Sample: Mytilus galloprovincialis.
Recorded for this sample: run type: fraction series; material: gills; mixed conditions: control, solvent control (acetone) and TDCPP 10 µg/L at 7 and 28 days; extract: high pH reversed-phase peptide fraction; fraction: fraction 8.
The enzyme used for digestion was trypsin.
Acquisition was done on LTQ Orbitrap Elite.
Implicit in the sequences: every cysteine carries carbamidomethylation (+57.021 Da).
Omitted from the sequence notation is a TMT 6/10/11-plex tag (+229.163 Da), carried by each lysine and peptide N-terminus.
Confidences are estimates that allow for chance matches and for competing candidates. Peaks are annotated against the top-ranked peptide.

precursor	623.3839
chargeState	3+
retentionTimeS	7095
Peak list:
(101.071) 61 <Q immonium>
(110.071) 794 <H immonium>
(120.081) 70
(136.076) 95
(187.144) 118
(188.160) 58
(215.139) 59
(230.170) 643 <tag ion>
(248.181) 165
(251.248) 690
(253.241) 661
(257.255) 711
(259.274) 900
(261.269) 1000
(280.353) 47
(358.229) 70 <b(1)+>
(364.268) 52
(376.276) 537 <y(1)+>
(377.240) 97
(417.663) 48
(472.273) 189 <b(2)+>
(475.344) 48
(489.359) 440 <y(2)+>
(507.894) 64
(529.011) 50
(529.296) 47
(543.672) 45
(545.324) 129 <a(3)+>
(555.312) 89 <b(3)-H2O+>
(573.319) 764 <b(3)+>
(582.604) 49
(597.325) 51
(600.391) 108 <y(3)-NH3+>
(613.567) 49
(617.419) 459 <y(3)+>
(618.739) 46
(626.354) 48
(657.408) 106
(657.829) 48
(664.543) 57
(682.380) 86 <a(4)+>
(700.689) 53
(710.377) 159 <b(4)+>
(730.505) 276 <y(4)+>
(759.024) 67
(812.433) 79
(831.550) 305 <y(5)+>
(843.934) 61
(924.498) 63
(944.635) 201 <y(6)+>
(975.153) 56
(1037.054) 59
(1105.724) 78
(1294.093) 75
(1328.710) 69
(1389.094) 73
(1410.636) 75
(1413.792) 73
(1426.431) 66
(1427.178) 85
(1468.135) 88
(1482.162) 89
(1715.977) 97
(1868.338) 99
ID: QNTHTLLTLQLK
How sure: 99%
Modified residues: only the fixed ones; Elemental formula: C78[13C]8H148N20[15N]2O23; Calculated mass: 1867.1297 Da; Precursor error: +0.1 ppm; Share of listed intensity explained: 44%; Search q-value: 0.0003; Precursor neutral mass: 1867.130 Da; Order taken from the database: T5-L6